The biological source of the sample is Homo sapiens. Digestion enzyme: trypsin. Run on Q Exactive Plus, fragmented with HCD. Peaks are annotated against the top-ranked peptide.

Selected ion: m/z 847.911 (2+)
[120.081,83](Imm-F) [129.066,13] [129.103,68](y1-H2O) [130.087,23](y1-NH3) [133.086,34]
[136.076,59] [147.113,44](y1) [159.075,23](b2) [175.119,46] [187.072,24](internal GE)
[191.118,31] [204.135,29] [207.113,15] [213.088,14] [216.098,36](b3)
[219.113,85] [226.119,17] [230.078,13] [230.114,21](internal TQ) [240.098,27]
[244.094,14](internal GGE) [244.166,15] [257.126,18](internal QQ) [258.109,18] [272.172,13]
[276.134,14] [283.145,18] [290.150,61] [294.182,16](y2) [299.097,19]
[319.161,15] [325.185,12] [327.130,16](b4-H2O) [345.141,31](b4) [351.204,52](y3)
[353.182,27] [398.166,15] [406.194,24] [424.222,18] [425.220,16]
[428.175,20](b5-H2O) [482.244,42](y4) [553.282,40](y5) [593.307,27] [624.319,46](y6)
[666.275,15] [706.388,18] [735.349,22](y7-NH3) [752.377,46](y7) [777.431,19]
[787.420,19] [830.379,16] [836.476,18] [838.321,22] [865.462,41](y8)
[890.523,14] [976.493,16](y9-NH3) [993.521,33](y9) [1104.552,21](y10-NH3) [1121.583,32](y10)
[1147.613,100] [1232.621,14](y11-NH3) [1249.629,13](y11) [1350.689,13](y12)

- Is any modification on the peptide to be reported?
  None to report.

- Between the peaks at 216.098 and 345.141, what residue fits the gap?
  The spacing of 129.043 matches glutamate (E), whose residue mass is 129.043.

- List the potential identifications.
  TGGETQQQIQAAMGFK
Conf.: 0.99